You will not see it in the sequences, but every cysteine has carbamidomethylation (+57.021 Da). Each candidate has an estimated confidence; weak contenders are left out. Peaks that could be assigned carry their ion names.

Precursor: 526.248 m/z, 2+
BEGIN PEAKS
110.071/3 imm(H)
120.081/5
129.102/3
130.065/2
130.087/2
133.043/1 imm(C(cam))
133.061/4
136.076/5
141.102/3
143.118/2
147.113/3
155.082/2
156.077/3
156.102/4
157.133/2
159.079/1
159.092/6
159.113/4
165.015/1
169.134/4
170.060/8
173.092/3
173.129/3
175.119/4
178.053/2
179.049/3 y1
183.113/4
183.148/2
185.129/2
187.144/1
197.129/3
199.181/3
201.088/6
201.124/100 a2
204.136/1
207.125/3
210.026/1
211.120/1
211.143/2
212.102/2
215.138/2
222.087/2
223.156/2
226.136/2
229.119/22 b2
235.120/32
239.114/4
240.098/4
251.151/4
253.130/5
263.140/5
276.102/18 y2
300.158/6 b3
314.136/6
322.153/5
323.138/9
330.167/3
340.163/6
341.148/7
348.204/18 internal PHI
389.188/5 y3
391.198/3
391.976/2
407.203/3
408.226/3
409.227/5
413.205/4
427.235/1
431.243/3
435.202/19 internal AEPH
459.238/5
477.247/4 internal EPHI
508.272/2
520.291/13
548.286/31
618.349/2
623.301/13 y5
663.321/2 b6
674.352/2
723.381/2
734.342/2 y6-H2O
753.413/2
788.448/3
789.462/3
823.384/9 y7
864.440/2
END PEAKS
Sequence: DIAEPHIPC, near certain, 98%
Modified residues: only the fixed ones; Matched intensity: 43%; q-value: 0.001; Protein's organism: Mus musculus; Peptide ends: one end was not made by the enzyme; Stretches of unproven order: D1-I2, P5-H6

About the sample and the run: Origin (species): Mus musculus. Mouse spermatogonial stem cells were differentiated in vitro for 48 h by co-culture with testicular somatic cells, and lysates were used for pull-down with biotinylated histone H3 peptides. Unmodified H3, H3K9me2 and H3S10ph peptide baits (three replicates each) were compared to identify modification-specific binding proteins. The sample: strain: EGFP-SSC cell line; material: spermatogonial stem cell lysate; time: 48 h differentiation co-culture; extract: biotin-streptavidin peptide pull-down, on-bead digest. For digestion, trypsin was used. Source instrument: Orbitrap Fusion Lumos. Peaks come from MaxQuant's processed lists, in which most multiply charged fragments are given as 1+.